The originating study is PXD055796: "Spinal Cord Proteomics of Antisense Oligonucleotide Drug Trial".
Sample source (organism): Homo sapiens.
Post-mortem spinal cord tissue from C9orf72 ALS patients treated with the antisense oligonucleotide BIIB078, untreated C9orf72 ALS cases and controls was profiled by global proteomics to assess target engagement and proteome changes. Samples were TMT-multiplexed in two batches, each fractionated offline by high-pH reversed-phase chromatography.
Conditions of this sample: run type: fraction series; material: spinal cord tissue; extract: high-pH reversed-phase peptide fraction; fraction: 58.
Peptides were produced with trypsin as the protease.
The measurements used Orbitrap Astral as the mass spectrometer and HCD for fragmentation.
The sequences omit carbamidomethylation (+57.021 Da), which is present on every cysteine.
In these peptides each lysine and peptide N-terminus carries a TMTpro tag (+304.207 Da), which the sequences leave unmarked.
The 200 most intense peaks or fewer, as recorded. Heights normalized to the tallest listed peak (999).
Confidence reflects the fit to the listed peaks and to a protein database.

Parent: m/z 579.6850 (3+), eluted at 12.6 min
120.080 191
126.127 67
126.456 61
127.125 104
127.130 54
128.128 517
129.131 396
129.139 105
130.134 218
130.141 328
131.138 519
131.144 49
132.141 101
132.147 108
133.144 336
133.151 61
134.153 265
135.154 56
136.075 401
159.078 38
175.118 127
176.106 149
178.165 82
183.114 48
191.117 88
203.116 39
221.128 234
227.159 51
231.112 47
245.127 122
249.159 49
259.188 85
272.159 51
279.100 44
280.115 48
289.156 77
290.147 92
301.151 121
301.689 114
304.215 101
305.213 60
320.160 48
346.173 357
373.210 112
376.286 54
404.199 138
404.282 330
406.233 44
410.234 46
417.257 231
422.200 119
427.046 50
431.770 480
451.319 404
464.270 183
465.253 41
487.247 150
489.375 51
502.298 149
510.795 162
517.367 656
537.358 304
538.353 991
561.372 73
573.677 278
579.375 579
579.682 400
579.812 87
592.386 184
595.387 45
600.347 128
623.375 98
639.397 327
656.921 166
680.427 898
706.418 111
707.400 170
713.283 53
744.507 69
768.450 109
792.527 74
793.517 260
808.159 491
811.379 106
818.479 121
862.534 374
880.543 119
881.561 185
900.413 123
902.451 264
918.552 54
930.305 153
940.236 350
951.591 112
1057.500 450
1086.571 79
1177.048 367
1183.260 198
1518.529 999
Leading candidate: VLYLSAFTSK
ID confidence: 99%
PTMs: only the fixed ones
Formula: C70[13C]14H135N13[15N]4O21
Mass error: -2.2 ppm
Explained intensity: 48%
Bond coverage: 9 of 9
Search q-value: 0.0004
Species: Homo sapiens
Precursor neutral mass: 1736.033 Da
Stretches of unproven order: none
Explained peaks:
- immonium F, 120.08
- reporter, 126.13
- reporter, 127.13
- reporter, 127.13
- reporter, 128.13
- reporter, 129.13
- reporter, 129.14
- reporter, 130.13
- reporter, 130.14
- reporter, 131.14
- reporter, 131.14
- reporter, 132.14
- reporter, 132.15
- reporter, 133.14
- reporter, 133.15
- reporter, 134.15
- reporter, 135.15
- immonium Y, 136.08
- internal-LSA, 272.16
- cleaved tag, 305.21
- internal-AFT, 320.16
- a1, 376.29
- b1, 404.28
- y1, 451.32
- a2, 489.38
- b2, 517.37
- y2, 538.35
- parent-H2O^3, 573.68
- parent^3, 579.68
- y3, 639.40
- b3, 680.43
- y4-H2O, 768.45
- b4, 793.52
- b5-H2O, 862.53
- b5, 880.54
- b6, 951.59